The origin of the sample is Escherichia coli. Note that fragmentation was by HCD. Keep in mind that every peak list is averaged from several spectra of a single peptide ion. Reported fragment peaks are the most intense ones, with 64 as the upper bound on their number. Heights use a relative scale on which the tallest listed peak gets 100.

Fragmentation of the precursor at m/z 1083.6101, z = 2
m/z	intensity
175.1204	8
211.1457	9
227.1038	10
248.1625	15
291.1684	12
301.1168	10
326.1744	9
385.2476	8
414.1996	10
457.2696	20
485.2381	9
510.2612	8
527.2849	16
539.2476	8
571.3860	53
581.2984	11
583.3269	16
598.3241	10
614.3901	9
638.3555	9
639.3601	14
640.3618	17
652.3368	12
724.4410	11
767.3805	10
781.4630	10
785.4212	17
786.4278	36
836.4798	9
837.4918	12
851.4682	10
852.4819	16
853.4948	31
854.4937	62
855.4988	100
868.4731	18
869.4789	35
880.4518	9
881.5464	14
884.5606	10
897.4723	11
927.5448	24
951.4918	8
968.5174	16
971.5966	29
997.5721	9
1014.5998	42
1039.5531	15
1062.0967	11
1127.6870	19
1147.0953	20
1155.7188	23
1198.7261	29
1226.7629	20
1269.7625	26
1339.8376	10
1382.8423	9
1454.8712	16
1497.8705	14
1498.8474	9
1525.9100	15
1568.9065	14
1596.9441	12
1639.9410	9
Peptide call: LLDNAAADLAAISGQK[+43.0058]PLITK
Match probability: 0.98
Runners-up: none in contention
PTMs: carbamylation on K16
Elemental formula: C95H164N26O31
Calculated mass: 2165.2056 Da
Share of listed intensity explained: 37%
Residues the ladder does not order: L1-A5, S13-K16, P17-I19, T20-K21
Fragment annotation:
175.1204	8	n/a
211.1457	9	n/a
227.1038	10	n/a
248.1625	15	y(2)
291.1684	12	n/a
301.1168	10	int(DNA)
326.1744	9	n/a
385.2476	8	n/a
414.1996	10	int(LDNA)
457.2696	20	n/a
485.2381	9	n/a
510.2612	8	b(5)-NH3
527.2849	16	b(5)
539.2476	8	n/a
571.3860	53	y(5)
581.2984	11	b(6)-NH3
583.3269	16	n/a
598.3241	10	b(6)
614.3901	9	n/a
638.3555	9	n/a
639.3601	14	n/a
640.3618	17	n/a
652.3368	12	b(7)-NH3
724.4410	11	n/a
767.3805	10	n/a
781.4630	10	n/a
785.4212	17	n/a
786.4278	36	n/a
836.4798	9	n/a
837.4918	12	n/a
851.4682	10	n/a
852.4819	16	n/a
853.4948	31	n/a
854.4937	62	n/a
855.4988	100	n/a
868.4731	18	n/a
869.4789	35	a(9)
880.4518	9	b(9)-NH3
881.5464	14	n/a
884.5606	10	n/a
897.4723	11	b(9)
927.5448	24	n/a
951.4918	8	b(10)-NH3
968.5174	16	b(10)
971.5966	29	n/a
997.5721	9	y(9)-NH3
1014.5998	42	y(9)
1039.5531	15	b(11)
1062.0967	11	n/a
1127.6870	19	y(10)
1147.0953	20	n/a
1155.7188	23	n/a
1198.7261	29	y(11)
1226.7629	20	n/a
1269.7625	26	y(12)
1339.8376	10	n/a
1382.8423	9	y(13)
1454.8712	16	n/a
1497.8705	14	y(14)
1498.8474	9	n/a
1525.9100	15	n/a
1568.9065	14	y(15)
1596.9441	12	n/a
1639.9410	9	y(16)